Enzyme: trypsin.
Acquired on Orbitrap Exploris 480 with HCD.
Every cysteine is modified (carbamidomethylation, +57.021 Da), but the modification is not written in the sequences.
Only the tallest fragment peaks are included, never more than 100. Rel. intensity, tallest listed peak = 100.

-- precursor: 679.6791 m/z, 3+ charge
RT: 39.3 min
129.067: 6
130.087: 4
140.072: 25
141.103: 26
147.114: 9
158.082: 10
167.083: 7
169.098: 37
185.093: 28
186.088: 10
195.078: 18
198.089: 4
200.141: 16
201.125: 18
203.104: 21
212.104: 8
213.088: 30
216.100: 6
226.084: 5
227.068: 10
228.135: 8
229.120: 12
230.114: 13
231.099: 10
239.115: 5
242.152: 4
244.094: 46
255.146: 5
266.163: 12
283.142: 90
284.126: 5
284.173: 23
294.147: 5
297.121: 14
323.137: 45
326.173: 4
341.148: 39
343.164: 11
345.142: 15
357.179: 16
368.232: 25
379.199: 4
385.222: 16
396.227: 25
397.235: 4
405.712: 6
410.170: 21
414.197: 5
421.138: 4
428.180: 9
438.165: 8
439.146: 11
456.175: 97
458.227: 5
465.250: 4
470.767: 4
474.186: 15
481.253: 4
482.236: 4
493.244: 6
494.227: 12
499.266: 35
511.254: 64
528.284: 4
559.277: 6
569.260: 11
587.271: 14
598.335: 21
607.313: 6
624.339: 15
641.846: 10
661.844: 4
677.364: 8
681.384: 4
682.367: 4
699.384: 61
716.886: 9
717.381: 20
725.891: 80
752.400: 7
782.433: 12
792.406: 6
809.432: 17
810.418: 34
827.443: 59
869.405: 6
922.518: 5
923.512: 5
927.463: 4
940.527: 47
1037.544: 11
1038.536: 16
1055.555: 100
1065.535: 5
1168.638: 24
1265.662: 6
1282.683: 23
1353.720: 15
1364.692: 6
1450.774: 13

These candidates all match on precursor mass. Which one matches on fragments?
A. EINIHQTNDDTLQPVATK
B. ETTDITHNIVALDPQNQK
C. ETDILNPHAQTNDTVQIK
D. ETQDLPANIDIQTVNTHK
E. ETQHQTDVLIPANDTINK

Which one? D, ETQDLPANIDIQTVNTHK. Matched b and y ions by option: 3 for A, 2 for B, 2 for C, 23 for D and 2 for E.

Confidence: near certain, 99%
Annotated peaks: [(130.087, "y1-NH3"), (141.103, "internal PA-CO"), (147.114, "y1"), (169.098, "internal PA"), (186.088, "internal AN"), (198.089, "internal NT-H2O"), (200.141, "internal NI-CO"), (201.125, "internal TV"), (203.104, "a2"), (212.104, "internal TQ-H2O"), (213.088, "b2-H2O"), (216.100, "internal NT"), (228.135, "internal NI"), (229.120, "internal DL"), (230.114, "internal TQ"), (231.099, "b2"), (239.115, "internal TH"), (242.152, "internal IQ"), (244.094, "internal QD"), (266.163, "y2-H2O"), (283.142, "internal PAN"), (284.173, "y2"), (326.173, "internal DLP"), (341.148, "b3-H2O"), (343.164, "internal NID"), (345.142, "internal TQD"), (357.179, "internal QDL"), (385.222, "y3"), (396.227, "internal LPAN"), (405.712, "y7-NH3^2+"), (456.175, "b4-H2O"), (458.227, "internal TQDL"), (470.767, "y8^2+"), (474.186, "b4"), (481.253, "y4-H2O"), (482.236, "y4-NH3"), (499.266, "y4"), (511.254, "internal PANID"), (528.284, "y9^2+"), (559.277, "a5"), (569.260, "b5-H2O"), (587.271, "b5"), (598.335, "y5"), (624.339, "internal PANIDI"), (641.846, "y11^2+"), (677.364, "y12^2+"), (699.384, "y6"), (716.886, "y13-H2O^2+"), (717.381, "y13-NH3^2+"), (725.891, "y13^2+"), (782.433, "y14^2+"), (809.432, "y7-H2O"), (810.418, "y7-NH3"), (827.443, "y7"), (869.405, "b8"), (922.518, "y8-H2O"), (940.527, "y8"), (1037.544, "y9-H2O"), (1038.536, "y9-NH3"), (1055.555, "y9"), (1168.638, "y10"), (1265.662, "y11-NH3"), (1282.683, "y11"), (1353.720, "y12"), (1450.774, "y13")]